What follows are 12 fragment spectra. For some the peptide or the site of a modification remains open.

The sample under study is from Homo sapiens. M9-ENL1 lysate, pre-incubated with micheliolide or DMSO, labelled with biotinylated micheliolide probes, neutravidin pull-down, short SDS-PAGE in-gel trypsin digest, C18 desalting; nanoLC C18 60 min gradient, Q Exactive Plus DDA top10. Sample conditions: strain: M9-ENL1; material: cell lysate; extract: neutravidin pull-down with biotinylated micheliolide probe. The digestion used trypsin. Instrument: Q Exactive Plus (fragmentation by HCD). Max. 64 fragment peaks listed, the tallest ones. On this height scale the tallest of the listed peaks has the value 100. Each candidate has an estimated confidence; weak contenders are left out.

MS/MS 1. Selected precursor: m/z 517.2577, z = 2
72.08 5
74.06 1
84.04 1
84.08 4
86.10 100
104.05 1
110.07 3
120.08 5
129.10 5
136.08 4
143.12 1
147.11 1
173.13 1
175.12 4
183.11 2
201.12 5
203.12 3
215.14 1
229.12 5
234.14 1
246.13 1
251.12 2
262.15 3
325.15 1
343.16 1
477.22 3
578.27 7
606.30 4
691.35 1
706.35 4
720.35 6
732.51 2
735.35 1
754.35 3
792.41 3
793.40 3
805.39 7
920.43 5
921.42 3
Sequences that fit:
#1 IDGGITGNMR (confidence 0.99)
Elemental formula: C41H72N14O15S
Bonds covered: 5 of 9
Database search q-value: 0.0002
Protein match: Chromodomain-helicase-DNA-binding protein 4 (CHD4, Q14839)
Residues: 1096-1105
Observed mass: 1032.501 Da
Peak annotations: 74.06 (Imm-T) | 86.10 (Imm-L/I) | 104.05 (Imm-M) | 175.12 (y(1)) | 201.12 (a(2)) | 215.14 (internal IT) | 229.12 (b(2)) | 325.15 (b(4)-H2O) | 343.16 (b(4)) | 477.22 (y(4)) | 578.27 (y(5)) | 691.35 (y(6)) | 805.39 (y(8))

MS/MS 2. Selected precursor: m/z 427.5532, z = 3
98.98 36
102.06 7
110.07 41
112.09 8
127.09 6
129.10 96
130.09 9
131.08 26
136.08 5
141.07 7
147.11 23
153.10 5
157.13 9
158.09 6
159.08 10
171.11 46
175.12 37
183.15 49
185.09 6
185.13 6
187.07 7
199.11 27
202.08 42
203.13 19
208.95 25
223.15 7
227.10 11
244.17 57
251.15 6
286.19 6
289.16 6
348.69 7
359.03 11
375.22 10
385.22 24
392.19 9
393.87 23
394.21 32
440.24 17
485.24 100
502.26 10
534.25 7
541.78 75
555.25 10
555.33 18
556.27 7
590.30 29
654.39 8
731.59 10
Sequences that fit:
#1 TPIGTDRNHNR (confidence 0.99)
Elemental formula: C51H85N21O18
Bonds covered: 6 of 10
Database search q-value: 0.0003
Protein match: Tyrosine-protein kinase BAZ1B (BAZ1B, Q9UIG0)
Residues: 901-911
Observed mass: 1279.638 Da
Peak annotations: 110.07 (Imm-H) | 112.09 (Imm-R-NH3) | 158.09 (y(1)-NH3) | 171.11 (a(2)) | 175.12 (y(1)) | 199.11 (b(2)) | 289.16 (y(2)) | 348.69 (y(5)(2+)) | 393.87 (y(10)(3+)) | 394.21 (y(10)(3+)+i) | 485.24 (y(8)(2+)) | 541.78 (y(9)(2+)) | 590.30 (y(10)(2+))

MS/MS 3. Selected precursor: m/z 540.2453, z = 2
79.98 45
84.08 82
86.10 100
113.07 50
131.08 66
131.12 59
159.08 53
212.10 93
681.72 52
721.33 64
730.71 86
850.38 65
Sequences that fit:
#1 ASAESPSSESK (confidence 0.90)
Elemental formula: C42H70N12O21
Bonds covered: 3 of 10
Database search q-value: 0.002
Protein match: Phosphatidylinositol 4,5-bisphosphate 3-kinase catalytic subunit gamma isoform (PIK3CG, P48736)
Residues: 445-455
Observed mass: 1078.476 Da
Peak annotations: 84.08 (Imm-K-NH3) | 131.08 (a(2)) | 159.08 (b(2)) | 212.10 (b(3)-H2O) | 721.33 (y(7)) | 850.38 (y(8))

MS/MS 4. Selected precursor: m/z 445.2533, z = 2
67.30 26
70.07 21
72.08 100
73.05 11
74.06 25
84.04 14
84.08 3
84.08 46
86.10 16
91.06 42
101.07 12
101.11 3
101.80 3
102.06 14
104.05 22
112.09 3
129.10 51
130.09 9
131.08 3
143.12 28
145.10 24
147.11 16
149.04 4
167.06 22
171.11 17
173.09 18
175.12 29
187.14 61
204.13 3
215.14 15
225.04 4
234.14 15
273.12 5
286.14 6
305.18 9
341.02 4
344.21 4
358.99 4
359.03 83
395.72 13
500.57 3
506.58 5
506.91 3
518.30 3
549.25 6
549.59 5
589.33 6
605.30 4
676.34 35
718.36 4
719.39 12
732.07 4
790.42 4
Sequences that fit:
#1 VADIKESK (confidence 0.95)
Elemental formula: C38H68N10O14
Bonds covered: 5 of 7
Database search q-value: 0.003
Protein match: Nck-associated protein 1-like (NCKAP1L, P55160)
Residues: 319-326
Observed mass: 888.492 Da
Peak annotations: 72.08 (Imm-V) | 84.04 (Imm-E-H2O) | 84.08 (Imm-K-NH3) | 86.10 (Imm-L/I) | 101.11 (Imm-K) | 102.06 (Imm-E) | 129.10 (y(1)-H2O) | 130.09 (y(1)-NH3) | 143.12 (a(2)) | 147.11 (y(1)) | 171.11 (b(2)) | 234.14 (y(2)) | 286.14 (b(3)) | 395.72 (y(7)(2+)) | 719.39 (y(6)) | 790.42 (y(7))

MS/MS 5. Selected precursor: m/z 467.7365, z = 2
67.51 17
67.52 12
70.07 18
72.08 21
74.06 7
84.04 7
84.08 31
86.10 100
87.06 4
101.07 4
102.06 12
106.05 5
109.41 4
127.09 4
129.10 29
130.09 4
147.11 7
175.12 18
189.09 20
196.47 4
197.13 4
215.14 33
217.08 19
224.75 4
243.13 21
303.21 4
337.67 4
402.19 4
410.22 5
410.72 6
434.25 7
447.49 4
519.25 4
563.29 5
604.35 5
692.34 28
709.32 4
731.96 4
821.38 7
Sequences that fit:
#1 LEEEMRK (confidence 0.99)
Elemental formula: C38H67N11O14S
Bonds covered: 6 of 6
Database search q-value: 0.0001
Observed mass: 933.458 Da
Peak annotations: 84.04 (Imm-E-H2O) | 84.08 (Imm-K-NH3) | 86.10 (Imm-L/I) | 102.06 (Imm-E) | 129.10 (y(1)-H2O) | 130.09 (y(1)-NH3) | 147.11 (y(1)) | 215.14 (a(2)) | 243.13 (b(2)) | 303.21 (y(2)) | 337.67 (y(5)-H2O(2+)) | 434.25 (y(3)) | 563.29 (y(4)) | 692.34 (y(5)) | 821.38 (y(6))

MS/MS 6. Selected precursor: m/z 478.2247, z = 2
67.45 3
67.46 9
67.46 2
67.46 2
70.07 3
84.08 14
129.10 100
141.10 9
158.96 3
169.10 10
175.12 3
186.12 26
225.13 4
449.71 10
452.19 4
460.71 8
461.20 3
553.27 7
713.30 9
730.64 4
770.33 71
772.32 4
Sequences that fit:
#1 GKGC[Carbamidomethyl]YNTR (confidence 0.99)
Elemental formula: C38H62N14O13S
Bonds covered: 5 of 7
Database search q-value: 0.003
Protein match: ATP-dependent RNA helicase DDX1 (DDX1, Q92499)
Residues: 635-642
Observed mass: 954.435 Da
Peak annotations: 84.08 (Imm-K-NH3) | 169.10 (b(2)-NH3) | 175.12 (y(1)) | 186.12 (b(2)) | 225.13 (b(3)-H2O) | 449.71 (y(7)(2+)) | 553.27 (y(4)) | 713.30 (y(5)) | 770.33 (y(6))

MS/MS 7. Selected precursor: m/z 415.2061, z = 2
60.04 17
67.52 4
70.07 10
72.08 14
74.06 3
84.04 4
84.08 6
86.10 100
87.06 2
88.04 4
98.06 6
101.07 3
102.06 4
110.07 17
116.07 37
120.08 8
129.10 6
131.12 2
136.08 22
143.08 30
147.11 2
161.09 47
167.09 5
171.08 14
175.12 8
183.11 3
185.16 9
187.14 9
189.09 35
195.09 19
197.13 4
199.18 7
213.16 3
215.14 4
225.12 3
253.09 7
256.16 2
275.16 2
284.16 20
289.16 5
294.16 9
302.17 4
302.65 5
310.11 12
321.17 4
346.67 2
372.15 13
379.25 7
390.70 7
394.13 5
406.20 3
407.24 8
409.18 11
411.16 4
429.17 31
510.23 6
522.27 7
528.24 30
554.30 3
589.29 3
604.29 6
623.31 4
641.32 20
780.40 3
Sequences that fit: no reliable match
Observed mass: 828.398 Da

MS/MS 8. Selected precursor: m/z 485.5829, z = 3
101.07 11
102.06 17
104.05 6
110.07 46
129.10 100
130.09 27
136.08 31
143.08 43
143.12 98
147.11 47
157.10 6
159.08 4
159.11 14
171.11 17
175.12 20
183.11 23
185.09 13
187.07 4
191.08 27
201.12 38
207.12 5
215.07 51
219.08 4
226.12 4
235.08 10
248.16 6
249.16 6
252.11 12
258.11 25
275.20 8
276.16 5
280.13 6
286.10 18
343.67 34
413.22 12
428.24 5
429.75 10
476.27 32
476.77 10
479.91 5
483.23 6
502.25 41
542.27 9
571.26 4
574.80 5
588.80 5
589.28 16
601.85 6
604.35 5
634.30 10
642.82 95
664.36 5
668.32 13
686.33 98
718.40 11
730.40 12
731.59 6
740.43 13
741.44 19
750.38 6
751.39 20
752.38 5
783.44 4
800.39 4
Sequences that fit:
#1 GLSEREQLEHTR (confidence 0.90)
Elemental formula: C59H99N21O22
Bonds covered: 5 of 11
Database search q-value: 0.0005
Protein match: Chromodomain-helicase-DNA-binding protein 1 (CHD1, O14646)
Residues: 1437-1448
Observed mass: 1453.727 Da
Peak annotations: 101.07 (Imm-Q) | 102.06 (Imm-E) | 110.07 (Imm-H) | 143.12 (a(2)) | 171.11 (b(2)) | 175.12 (y(1)) | 207.12 (y(3)(2+)) | 413.22 (y(3)) | 479.91 (precursor-NH3(3+)) | 542.27 (y(4)) | 634.30 (y(10)-NH3(2+)) | 642.82 (y(10)(2+)) | 800.39 (b(7))

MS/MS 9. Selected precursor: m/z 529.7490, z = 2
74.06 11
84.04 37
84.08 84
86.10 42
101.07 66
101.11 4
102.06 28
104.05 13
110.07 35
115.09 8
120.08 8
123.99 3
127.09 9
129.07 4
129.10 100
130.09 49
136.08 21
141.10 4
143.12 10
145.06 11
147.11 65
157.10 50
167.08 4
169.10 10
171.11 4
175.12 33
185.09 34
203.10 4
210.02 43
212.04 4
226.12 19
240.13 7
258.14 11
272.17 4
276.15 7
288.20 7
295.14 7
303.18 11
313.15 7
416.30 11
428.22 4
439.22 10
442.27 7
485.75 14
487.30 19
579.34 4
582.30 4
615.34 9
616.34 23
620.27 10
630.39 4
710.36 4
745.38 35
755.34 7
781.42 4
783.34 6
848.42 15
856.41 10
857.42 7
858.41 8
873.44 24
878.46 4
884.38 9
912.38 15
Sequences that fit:
#1 SGGFRDYEK (confidence 0.99)
Elemental formula: C46H67N13O16
Bonds covered: 5 of 8
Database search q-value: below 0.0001
Protein match: Ubiquitin-associated and SH3 domain-containing protein B (UBASH3B, Q8TF42)
Residues: 429-437
Observed mass: 1057.483 Da
Peak annotations: 84.04 (Imm-E-H2O) | 84.08 (Imm-K-NH3) | 101.11 (Imm-K) | 102.06 (Imm-E) | 120.08 (Imm-F) | 129.10 (y(1)-H2O) | 130.09 (y(1)-NH3) | 136.08 (Imm-Y) | 145.06 (b(2)) | 147.11 (y(1)) | 258.14 (y(2)-H2O) | 276.15 (y(2)) | 439.22 (y(3)) | 620.27 (b(6)) | 783.34 (b(7)) | 857.42 (y(6)) | 884.38 (a(8)) | 912.38 (b(8))

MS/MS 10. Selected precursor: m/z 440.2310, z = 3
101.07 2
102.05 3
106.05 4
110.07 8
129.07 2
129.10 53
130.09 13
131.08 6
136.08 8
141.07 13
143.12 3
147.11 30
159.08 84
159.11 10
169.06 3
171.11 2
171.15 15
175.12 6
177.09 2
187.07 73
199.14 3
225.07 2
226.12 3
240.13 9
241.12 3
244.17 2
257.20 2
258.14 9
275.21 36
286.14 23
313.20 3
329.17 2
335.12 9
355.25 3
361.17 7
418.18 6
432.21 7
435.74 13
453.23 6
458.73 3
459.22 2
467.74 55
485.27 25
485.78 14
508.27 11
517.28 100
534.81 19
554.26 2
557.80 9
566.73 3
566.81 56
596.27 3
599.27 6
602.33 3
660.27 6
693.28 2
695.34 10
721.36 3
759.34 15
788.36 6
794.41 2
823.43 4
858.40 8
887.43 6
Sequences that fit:
#1 DAVVGRPSM[Oxidation]DKK (confidence 0.99)
Elemental formula: C54H95N17O19S
Bonds covered: 6 of 11
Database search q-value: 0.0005
Protein match: Atlastin-3 (ATL3, Q6DD88)
Residues: 528-539
Observed mass: 1317.671 Da
Peak annotations: 129.10 (y(1)-H2O) | 130.09 (y(1)-NH3) | 143.12 (internal AV-CO) | 147.11 (y(1)) | 159.08 (a(2)) | 169.06 (b(2)-H2O) | 171.11 (internal AV) | 171.15 (internal VV-CO) | 187.07 (b(2)) | 199.14 (internal VV) | 257.20 (y(2)-H2O) | 258.14 (a(3)) | 275.21 (y(2)) | 286.14 (b(3)) | 313.20 (internal VGR) | 435.74 (y(8)-CH4SO(2+)) | 458.73 (y(8)-H2O(2+)) | 459.22 (y(8)-NH3(2+)) | 467.74 (y(8)(2+)) | 485.27 (y(9)-CH4SO(2+)) | 508.27 (y(9)-H2O(2+)) | 517.28 (y(9)(2+)) | 534.81 (y(10)-CH4SO(2+)) | 566.81 (y(10)(2+)) | 602.33 (y(11)(2+))

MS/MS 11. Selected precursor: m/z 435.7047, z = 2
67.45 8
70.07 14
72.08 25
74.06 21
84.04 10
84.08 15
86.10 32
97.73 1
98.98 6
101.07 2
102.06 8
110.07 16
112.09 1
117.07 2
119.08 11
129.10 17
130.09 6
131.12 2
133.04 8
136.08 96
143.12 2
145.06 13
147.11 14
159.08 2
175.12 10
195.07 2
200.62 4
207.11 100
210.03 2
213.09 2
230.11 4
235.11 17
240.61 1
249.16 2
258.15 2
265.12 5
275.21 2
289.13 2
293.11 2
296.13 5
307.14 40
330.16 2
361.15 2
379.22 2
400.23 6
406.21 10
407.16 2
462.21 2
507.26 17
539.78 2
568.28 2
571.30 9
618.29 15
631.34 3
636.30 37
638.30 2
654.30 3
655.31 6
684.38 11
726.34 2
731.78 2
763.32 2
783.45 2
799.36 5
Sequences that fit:
#1 AYETVC[Carbamidomethyl]K (confidence 0.99)
Elemental formula: C37H59N9O13S
Bonds covered: 6 of 6
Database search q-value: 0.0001
Protein match: E3 ubiquitin-protein ligase RNF213 (RNF213, Q63HN8)
Residues: 2938-2944
Observed mass: 869.395 Da
Peak annotations: 72.08 (Imm-V) | 74.06 (Imm-T) | 84.04 (Imm-E-H2O) | 84.08 (Imm-K-NH3) | 102.06 (Imm-E) | 129.10 (y(1)-H2O) | 130.09 (y(1)-NH3) | 133.04 (Imm-C(cam)) | 136.08 (Imm-Y) | 147.11 (y(1)) | 207.11 (a(2)) | 235.11 (b(2)) | 265.12 (internal YE-CO) | 289.13 (y(2)-H2O) | 293.11 (internal YE) | 307.14 (y(2)) | 330.16 (internal ETV) | 406.21 (y(3)) | 507.26 (y(4)) | 618.29 (y(5)-H2O) | 636.30 (y(5)) | 799.36 (y(6))

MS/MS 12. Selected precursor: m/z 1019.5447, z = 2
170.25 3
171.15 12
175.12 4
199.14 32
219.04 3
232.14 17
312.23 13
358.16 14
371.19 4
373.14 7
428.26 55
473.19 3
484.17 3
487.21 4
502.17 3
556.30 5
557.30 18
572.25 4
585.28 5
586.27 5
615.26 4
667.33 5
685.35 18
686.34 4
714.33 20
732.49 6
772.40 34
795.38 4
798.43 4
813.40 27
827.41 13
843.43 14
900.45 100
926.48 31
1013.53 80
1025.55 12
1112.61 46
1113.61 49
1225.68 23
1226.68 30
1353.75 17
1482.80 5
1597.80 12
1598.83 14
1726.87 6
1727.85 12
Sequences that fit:
#1 VVIEDEQLVLGASQEPVGR (confidence 0.99)
Elemental formula: C88H148N24O31
Bonds covered: 16 of 18
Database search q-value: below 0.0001
Protein match: Twinfilin-2 (TWF2, Q6IBS0)
Residues: 30-48
Observed mass: 2037.075 Da
Peak annotations: 171.15 (a(2)) | 175.12 (y(1)) | 199.14 (b(2)) | 232.14 (y(2)) | 312.23 (b(3)) | 358.16 (internal IED) | 371.19 (internal EQL) | 373.14 (internal DEQ) | 428.26 (y(4)) | 502.17 (internal EDEQ) | 556.30 (b(5)) | 557.30 (y(5)) | 667.33 (b(6)-H2O) | 685.35 (b(6)) | 772.40 (y(7)) | 795.38 (b(7)-H2O) | 813.40 (b(7)) | 843.43 (y(8)) | 900.45 (y(9)) | 926.48 (b(8)) | 1013.53 (y(10)) | 1025.55 (b(9)) | 1112.61 (y(11)) | 1113.61 (y(11)+i) | 1225.68 (y(12)) | 1226.68 (y(12)+i) | 1353.75 (b(13)) | 1482.80 (y(14)) | 1597.80 (y(15)) | 1726.87 (y(16))